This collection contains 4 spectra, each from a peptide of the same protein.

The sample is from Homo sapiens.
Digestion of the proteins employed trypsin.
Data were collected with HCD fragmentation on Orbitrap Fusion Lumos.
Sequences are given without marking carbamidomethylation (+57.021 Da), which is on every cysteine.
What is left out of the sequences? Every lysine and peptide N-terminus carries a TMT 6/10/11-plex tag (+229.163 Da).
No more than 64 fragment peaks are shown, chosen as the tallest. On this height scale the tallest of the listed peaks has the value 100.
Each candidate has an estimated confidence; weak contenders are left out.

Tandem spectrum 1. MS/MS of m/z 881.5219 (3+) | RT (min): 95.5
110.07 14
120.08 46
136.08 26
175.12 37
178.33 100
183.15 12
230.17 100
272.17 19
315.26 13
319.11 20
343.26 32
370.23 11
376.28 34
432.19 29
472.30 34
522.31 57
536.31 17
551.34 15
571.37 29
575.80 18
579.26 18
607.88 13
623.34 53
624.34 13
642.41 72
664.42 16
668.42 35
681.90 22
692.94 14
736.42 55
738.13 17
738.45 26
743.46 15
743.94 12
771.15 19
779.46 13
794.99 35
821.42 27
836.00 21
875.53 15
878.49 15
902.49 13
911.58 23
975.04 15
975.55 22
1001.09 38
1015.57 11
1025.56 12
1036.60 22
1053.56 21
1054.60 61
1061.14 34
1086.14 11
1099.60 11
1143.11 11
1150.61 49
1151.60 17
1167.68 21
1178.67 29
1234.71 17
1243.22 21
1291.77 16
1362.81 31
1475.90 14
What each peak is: {"y(1)": 175.12, "y(4)": 522.31, "y(7)": 821.42, "y(8)": 1178.67, "y(9)": 1291.77, "y(10)": 1362.81, "y(10)^2": 681.90, "y(11)": 1475.90, "y(11)^2": 738.45, "y(12)^2": 794.99, "y(16)^2": 1001.09, "y(17)^2": 1036.60, "y(18)^2": 1086.14, "b(1)": 343.26, "b(2)": 472.30, "b(3)": 571.37, "b(4)": 642.41, "b(8)": 1054.60, "b(9)": 1167.68, "b(13)^2": 911.58, "b(16)^2": 1061.14, "b(19)^2": 1234.71, "a(1)": 315.26, "precursor-H2O^3": 875.53, "imm F": 120.08, "cleaved tag": 230.17}
Peptide candidates:
1. LEVAPISDIIAIKSPDTFVR (firm, 99%)

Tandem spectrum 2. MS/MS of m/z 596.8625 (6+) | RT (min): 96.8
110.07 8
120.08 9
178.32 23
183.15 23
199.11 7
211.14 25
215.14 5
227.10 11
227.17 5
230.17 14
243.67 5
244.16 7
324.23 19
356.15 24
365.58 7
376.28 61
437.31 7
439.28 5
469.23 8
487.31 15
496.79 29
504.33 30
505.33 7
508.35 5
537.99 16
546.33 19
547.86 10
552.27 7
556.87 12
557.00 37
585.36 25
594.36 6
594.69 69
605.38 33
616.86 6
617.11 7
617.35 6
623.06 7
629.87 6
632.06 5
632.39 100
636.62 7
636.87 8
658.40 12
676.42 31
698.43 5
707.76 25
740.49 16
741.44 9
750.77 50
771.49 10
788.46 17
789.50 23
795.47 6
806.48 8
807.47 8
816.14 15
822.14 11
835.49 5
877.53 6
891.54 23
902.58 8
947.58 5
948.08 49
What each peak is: {"y(1)": 376.28, "y(2)": 504.33, "y(3)": 605.38, "y(4)": 676.42, "y(5)": 789.50, "y(6)": 902.58, "y(8)^2": 556.87, "b(5)": 740.49, "b(7)^2": 496.79, "b(8)^2": 546.33, "b(10)^3": 537.99, "b(11)^3": 557.00, "b(12)^2": 891.54, "b(12)^3": 594.69, "b(13)^2": 948.08, "b(13)^3": 632.39, "b(15)^3": 707.76, "b(16)^3": 750.77, "b(17)^3": 788.46, "b(18)^3": 822.14, "y(2)-NH3": 487.31, "y(2)-NH3^2": 244.16, "y(4)-H2O": 658.40, "y(5)-H2O": 771.49, "y(8)-H2O^2": 547.86, "internal LP-CO": 183.15, "internal TP": 199.11, "internal LP": 211.14, "internal LT": 215.14, "internal PE": 227.10, "internal LL": 227.17, "internal LLP": 324.23, "internal PEE": 356.15, "internal PLIL": 437.31, "internal LPEE": 469.23, "internal PLILA": 508.35, "imm H": 110.07, "cleaved tag": 230.17}
Peptide candidates:
1. VLVAQHDVYKGLLPEELTPLILATQK (firm, 99%)

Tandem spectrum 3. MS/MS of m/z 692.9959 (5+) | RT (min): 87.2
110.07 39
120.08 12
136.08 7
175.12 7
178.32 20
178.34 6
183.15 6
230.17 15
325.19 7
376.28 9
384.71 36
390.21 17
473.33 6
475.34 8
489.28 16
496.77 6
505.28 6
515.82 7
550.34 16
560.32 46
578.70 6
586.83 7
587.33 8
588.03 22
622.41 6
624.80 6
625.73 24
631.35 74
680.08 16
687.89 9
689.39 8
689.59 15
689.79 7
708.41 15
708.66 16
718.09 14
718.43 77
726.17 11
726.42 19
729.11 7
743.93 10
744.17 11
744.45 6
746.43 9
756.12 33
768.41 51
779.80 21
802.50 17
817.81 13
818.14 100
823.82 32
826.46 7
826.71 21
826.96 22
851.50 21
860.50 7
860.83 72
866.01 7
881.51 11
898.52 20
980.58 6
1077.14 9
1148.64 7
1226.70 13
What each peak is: {"y(1)": 175.12, "y(4)": 390.21, "y(5)": 489.28, "y(6)": 560.32, "y(7)": 631.35, "y(8)": 768.41, "y(8)^2": 384.71, "y(10)^2": 505.28, "b(6)^2": 515.82, "b(9)^3": 550.34, "b(10)^3": 588.03, "b(11)^3": 625.73, "b(12)^3": 680.08, "b(13)^2": 1077.14, "b(13)^3": 718.43, "b(14)^3": 756.12, "b(15)^3": 779.80, "b(16)^2": 1226.70, "b(16)^3": 818.14, "b(17)^3": 860.83, "b(18)^3": 898.52, "y(10)-NH3^2": 496.77, "precursor-H2O^5": 689.39, "precursor-NH3^5": 689.59, "imm H": 110.07, "imm F": 120.08, "imm Y": 136.08, "cleaved tag": 230.17, "precursor-NH3^5+i": 689.79}
Peptide candidates:
1. GLKSGENFKLLYDLADQLHAAVGASR (firm, 99%)

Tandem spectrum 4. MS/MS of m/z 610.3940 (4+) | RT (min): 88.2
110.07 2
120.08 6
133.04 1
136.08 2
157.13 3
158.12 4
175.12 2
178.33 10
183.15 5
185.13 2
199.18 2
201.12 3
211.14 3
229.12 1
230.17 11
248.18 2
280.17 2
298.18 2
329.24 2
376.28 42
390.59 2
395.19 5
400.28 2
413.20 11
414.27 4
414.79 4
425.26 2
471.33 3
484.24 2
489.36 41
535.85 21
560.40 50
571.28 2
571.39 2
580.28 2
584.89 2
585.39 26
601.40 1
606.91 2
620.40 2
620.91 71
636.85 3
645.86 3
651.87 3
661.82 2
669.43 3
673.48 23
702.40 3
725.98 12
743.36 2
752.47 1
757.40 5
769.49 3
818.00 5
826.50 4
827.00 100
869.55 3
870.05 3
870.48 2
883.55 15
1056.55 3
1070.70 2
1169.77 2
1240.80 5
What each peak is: {"y(1)": 376.28, "y(2)": 489.36, "y(3)": 560.40, "y(4)": 673.48, "b(1)": 329.24, "b(2)": 400.28, "b(4)^2": 414.79, "b(5)^2": 471.33, "b(6)": 1070.70, "b(6)^2": 535.85, "b(7)": 1169.77, "b(7)^2": 585.39, "b(8)": 1240.80, "b(8)^2": 620.91, "b(9)^2": 669.43, "b(10)^2": 725.98, "b(11)^2": 769.49, "b(12)^2": 827.00, "b(13)^2": 883.55, "b(12)-H2O^2": 818.00, "internal IA-CO": 157.13, "internal PI-CO": 183.15, "internal IA": 185.13, "internal IS": 201.12, "internal PI": 211.14, "internal EV": 229.12, "internal PIS-H2O": 280.17, "internal PIS": 298.18, "internal PISD": 413.20, "cleaved tag": 230.17}
Peptide candidates:
1. VAAKLEVAPISDIIAIK (firm, 99%)

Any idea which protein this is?
Electron transfer flavoprotein subunit alpha, mitochondrial (ETFA, P13804).

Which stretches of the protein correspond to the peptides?
VLVAQHDVYKGLLPEELTPLILATQK (76-101), VAAKLEVAPISDIIAIK (123-139), LEVAPISDIIAIKSPDTFVR (127-146), GLKSGENFKLLYDLADQLHAAVGASR (224-249).

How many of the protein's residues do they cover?
That is 76 of 333 residues, so 23%.